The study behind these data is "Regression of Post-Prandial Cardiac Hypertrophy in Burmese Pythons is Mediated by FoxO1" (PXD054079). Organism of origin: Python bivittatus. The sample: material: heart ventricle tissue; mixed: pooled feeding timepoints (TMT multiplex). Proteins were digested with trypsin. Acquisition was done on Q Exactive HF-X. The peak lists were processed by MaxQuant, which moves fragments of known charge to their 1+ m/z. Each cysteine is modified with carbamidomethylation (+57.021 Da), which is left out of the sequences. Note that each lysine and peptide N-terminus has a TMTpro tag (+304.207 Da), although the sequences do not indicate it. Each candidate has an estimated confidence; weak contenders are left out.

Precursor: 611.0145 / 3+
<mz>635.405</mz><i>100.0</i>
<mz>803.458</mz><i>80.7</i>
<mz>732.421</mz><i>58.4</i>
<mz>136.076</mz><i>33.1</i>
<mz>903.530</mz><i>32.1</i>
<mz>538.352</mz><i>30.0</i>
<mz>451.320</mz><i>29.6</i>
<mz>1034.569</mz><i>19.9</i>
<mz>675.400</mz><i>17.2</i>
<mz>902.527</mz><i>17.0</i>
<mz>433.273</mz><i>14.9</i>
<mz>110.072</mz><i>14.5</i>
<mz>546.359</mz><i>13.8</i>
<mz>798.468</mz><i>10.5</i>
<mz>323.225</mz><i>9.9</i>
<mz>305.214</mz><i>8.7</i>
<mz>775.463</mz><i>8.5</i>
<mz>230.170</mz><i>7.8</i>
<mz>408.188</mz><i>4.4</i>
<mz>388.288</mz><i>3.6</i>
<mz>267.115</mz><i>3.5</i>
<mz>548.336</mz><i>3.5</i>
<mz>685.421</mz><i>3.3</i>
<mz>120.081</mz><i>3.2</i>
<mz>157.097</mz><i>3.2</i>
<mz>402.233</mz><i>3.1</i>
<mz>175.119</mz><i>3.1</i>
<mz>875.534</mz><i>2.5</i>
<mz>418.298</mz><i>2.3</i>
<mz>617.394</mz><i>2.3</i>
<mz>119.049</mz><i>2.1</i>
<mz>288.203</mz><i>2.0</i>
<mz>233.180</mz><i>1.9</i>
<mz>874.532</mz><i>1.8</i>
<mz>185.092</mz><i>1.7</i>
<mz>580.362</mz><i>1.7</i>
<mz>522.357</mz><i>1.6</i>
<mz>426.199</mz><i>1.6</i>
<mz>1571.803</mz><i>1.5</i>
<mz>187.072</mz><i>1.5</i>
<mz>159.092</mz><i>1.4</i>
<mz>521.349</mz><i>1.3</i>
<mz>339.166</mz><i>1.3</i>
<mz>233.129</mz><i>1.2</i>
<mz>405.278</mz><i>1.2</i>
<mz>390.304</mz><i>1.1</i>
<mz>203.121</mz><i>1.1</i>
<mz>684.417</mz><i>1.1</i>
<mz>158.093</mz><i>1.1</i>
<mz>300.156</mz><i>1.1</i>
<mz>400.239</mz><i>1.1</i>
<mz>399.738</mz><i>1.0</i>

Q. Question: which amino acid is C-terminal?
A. Lysine (K).

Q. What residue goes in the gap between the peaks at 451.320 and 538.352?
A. gap=87.032; residue=serine (S); residue mass=87.032

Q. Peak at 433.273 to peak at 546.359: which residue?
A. Observed difference: 113.086. Matching residue: leucine or isoleucine (L/I). Residue mass: 113.084.

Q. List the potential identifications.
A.
1. QLEGAVMYPSK, 99%

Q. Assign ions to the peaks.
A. 136.076 (Y immonium), 157.097 (internal PS-CO), 185.092 (internal PS), 187.072 (internal EG), 300.156 (internal LEG), 305.214 (tag ion), 399.738 (y4++), 400.239 (y4++ 13C), 405.278 (a1), 433.273 (b1), 451.320 (y1), 538.352 (y2), 546.359 (b2), 617.394 (y3-H2O), 635.405 (y3), 675.400 (b3), 732.421 (b4), 775.463 (a5), 798.468 (y4), 803.458 (b5), 874.532 (a6), 902.527 (b6)

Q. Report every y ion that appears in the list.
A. y1, y2, y3 and y4.

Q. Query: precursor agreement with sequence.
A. m/z calculated: 611.0142. Resulting error: +0.6 ppm.

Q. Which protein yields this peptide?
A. NADH dehydrogenase [ubiquinone] iron-sulfur protein 2, mitochondrial (NDUFS2, A0A9F2KV97), residues 42 to 52.